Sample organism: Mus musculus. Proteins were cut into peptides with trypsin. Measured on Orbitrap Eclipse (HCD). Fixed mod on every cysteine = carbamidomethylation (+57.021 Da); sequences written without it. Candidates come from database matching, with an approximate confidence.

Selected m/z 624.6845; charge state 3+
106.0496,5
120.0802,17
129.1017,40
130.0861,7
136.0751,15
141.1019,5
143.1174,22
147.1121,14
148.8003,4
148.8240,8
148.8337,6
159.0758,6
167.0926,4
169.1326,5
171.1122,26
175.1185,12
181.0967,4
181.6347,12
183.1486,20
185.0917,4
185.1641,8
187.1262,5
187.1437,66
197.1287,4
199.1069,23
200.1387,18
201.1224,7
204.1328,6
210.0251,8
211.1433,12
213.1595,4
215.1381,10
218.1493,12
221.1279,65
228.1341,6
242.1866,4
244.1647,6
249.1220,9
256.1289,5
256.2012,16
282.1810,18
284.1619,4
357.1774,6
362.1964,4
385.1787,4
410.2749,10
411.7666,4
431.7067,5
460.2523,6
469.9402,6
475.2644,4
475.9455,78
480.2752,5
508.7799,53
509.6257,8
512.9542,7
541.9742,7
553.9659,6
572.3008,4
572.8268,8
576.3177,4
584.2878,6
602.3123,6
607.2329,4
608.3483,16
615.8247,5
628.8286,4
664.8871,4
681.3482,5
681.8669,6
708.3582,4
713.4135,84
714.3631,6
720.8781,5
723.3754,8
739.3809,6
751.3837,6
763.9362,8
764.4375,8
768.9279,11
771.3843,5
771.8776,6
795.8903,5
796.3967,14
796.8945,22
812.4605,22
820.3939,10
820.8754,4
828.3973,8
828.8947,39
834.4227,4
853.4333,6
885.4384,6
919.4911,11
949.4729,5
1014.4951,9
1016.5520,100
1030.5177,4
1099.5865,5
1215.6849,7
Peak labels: 175.1185 is y1 | 475.2644 is y4 | 723.3754 is y6 | 362.1964 is y6 2+ | 919.4911 is y8 | 460.2523 is y8 2+ | 1016.5520 is y9 | 508.7799 is y9 2+ | 572.8268 is y10 2+ | 1215.6849 is y11 | 608.3483 is y11 2+ | 664.8871 is y12 2+ | 713.4135 is y13 2+ | 763.9362 is y14 2+ | 509.6257 is y14 3+ | 812.4605 is y15 2+ | 541.9742 is y15 3+ | 249.1220 is b2 | 221.1279 is a2 | 282.1810 is internal-PIA | 410.2749 is internal-PIAK | 120.0802 is imm(F) | 764.4375 is y14 2+ 13C
Sequence: TFPTPIAKPPVFTGKDR (prob. 0.99)
Modifications: none | Calculated mass: 1871.0305 Da | Mass error: +0.6 ppm | Protein match: Lipoamide acyltransferase component of branched-chain alpha-keto acid dehydrogenase complex, mitochondrial (Dbt, P53395) | Location: 236-252 | Precursor neutral mass: 1871.032 Da